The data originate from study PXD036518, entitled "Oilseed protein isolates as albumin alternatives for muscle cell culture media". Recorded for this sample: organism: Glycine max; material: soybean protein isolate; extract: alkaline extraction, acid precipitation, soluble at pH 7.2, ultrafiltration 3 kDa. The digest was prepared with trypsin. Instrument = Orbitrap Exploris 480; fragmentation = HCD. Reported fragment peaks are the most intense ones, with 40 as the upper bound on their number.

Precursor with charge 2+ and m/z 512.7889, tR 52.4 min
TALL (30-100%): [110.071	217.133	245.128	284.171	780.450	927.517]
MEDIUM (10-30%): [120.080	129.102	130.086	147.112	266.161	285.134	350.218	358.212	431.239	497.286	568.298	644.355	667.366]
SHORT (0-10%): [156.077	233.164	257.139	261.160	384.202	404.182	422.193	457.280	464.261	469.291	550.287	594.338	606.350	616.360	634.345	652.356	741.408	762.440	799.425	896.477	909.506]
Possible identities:
- PFLVHFHK (99%)
Precursor error: -2.1 ppm | Intensity explained: 88% | Cleavages seen: 7 of 7
Labelled peaks: a2 at 217.133; b2 at 245.128; y6 at 780.450; H immonium at 110.071; y2 at 284.171; y7 at 927.517; internal HF at 285.134; y5 at 667.366; y2-H2O at 266.161; y3 at 431.239; y4 at 568.298; internal FLVH at 497.286; b3 at 358.212; internal LVH at 350.218; F immonium at 120.080; y1 at 147.112; y1-NH3 at 130.086; y1-H2O at 129.102; b5 at 594.338; internal VHF at 384.202; internal HF-CO at 257.139; b6 at 741.408; internal FL-CO at 233.164; b4 at 457.280; y4-H2O at 550.287; internal FL at 261.160; y7(2+) at 464.261; internal HFH at 422.193